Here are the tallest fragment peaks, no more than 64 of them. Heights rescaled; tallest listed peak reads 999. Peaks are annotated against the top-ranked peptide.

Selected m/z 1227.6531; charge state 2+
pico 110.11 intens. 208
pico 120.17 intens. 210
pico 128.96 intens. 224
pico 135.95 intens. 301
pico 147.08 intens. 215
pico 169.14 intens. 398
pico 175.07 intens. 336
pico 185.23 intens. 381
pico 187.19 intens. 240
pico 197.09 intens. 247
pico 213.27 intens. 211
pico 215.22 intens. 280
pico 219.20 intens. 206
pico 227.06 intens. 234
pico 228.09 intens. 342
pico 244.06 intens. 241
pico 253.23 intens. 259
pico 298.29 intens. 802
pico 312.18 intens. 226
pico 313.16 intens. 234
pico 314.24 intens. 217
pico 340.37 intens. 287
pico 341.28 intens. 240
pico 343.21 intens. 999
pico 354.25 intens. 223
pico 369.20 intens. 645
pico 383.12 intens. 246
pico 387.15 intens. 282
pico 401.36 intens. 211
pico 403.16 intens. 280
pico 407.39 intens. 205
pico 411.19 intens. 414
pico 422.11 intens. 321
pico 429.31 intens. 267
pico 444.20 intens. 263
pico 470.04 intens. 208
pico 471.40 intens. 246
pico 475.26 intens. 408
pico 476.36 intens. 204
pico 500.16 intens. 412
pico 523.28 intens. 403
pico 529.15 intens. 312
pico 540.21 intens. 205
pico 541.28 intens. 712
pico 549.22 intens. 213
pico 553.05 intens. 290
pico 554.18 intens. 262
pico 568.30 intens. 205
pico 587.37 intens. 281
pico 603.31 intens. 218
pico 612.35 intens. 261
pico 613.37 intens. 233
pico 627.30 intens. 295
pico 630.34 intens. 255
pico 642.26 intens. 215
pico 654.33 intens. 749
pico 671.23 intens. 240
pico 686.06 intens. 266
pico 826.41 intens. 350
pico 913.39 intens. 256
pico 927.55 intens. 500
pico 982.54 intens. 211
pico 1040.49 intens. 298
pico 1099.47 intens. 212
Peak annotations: 147.08 (y1) | 343.21 (y3) | 444.20 (y4) | 541.28 (y5) | 654.33 (y6) | 826.41 (y8) | 927.55 (y9) | 1040.49 (y10) | 185.23 (b2) | 298.29 (b3) | 411.19 (b4) | 913.39 (b8) | 1099.47 (b10) | 128.96 (y1-18) | 228.09 (y2-18) | 383.12 (a4) | 110.11 (imm(H)) | 135.95 (imm(Y))
Hits:
1) IALLAMYHDASEVLTGDLPTPVK, 99%
Elemental formula: C111H180N26O34S; Monoisotopic mass: 2453.2876 Da; Precursor error: +1.6 ppm; Share of listed intensity explained: 38%

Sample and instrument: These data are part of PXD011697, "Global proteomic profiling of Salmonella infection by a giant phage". Source species: Salmonella phage SPN3US. Sample details: material: cells; medium: M9CA medium with glucose. Proteins were cut into peptides with trypsin. Instrument of acquisition: Orbitrap Fusion Lumos. The fragment scans are low resolution (about ±0.5 m/z).